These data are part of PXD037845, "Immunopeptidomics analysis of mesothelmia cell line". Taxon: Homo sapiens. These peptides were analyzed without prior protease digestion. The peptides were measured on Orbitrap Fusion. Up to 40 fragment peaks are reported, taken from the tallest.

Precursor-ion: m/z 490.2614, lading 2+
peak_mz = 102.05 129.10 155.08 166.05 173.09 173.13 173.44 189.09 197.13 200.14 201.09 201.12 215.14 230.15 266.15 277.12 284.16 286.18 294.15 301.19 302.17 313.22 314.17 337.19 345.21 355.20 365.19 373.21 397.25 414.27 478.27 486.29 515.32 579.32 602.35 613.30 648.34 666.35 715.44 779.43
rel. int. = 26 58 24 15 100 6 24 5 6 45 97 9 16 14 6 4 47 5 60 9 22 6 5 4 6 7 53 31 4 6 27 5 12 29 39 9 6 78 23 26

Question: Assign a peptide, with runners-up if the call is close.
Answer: AEISTLAKM[+15.9949]
Confidence: 99%

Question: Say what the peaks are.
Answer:
* 166.05 = y1
* 294.15 = y2
* 365.19 = y3
* 478.27 = y4
* 579.32 = y5
* 666.35 = y6
* 779.43 = y7
* 201.09 = b2
* 314.17 = b3
* 230.15 = y2-CH4SO
* 277.12 = y2-NH3
* 301.19 = y3-CH4SO
* 414.27 = y4-CH4SO
* 515.32 = y5-CH4SO
* 602.35 = y6-CH4SO
* 648.34 = y6-H2O
* 715.44 = y7-CH4SO
* 173.09 = a2
* 286.18 = a3
* 173.13 = int IS-CO
* 189.09 = int ST
* 197.13 = int TL-H2O
* 200.14 = int AK
* 201.12 = int IS
* 215.14 = int TL
* 284.16 = int IST-H2O
* 302.17 = int IST
* 313.22 = int LAK
* 373.21 = int STLA
* 102.05 = Imm-E

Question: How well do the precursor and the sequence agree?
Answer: +2.7 ppm, based on a calculated m/z of 490.2601.

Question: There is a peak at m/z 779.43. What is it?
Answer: m/z 779.43 = y7; the last 7 residues (ISTLAKM), charge 1+.

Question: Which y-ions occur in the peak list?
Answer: y1, y2, y3, y4, y5, y6 and y7.

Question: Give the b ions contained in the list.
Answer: b2 and b3.